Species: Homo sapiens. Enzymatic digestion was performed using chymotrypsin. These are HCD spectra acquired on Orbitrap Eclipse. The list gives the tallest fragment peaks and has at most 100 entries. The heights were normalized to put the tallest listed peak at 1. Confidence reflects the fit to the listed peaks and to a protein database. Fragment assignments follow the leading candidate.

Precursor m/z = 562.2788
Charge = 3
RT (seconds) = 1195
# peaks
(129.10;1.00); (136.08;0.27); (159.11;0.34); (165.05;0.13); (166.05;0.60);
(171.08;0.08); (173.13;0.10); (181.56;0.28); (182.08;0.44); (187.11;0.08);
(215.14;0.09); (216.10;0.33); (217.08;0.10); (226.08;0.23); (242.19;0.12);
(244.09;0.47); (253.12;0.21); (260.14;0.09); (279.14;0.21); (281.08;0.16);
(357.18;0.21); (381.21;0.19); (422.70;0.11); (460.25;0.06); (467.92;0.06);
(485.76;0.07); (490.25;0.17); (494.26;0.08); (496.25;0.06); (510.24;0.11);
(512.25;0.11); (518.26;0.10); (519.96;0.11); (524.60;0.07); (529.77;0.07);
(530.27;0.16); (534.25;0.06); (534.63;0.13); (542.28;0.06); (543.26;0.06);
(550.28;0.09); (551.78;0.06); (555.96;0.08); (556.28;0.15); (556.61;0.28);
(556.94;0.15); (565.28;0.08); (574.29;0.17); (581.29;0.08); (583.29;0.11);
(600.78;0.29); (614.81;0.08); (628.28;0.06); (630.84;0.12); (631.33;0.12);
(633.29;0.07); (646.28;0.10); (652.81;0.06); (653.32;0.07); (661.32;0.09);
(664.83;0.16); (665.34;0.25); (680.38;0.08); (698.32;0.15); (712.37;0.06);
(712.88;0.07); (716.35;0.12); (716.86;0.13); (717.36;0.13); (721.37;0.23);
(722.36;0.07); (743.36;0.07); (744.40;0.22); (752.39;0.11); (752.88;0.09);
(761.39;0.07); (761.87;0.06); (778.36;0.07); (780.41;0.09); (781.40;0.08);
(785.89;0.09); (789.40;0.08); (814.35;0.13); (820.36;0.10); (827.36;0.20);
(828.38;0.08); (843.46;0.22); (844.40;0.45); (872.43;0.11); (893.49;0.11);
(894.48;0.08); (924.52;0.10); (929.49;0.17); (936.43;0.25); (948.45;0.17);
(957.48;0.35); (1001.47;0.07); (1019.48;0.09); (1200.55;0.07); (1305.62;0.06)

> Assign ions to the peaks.
Y immonium 136.08, y1 182.08, a2 216.10, b2-H2O 226.08, b2 244.09, y2 253.12, b3 357.18, y3 381.21, b9(2+) 494.26, y4 512.25, b10-NH3(2+) 543.26, b10(2+) 551.78, precursor-H2O(3+) 556.28, precursor-NH3(3+) 556.61, y5 583.29, y11(2+) 600.78, b12(2+) 652.81, y12(2+) 664.83, y12(2+) isotope 665.34, y6 698.32, b7-H2O 712.37, b13(2+) 716.86, b13(2+) isotope 717.36, y13(2+) 721.37, y14(2+) 785.89, y7 827.36, y11 1200.55

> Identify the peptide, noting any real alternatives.
NELKGTSKEDAMKAY
ID confidence: secure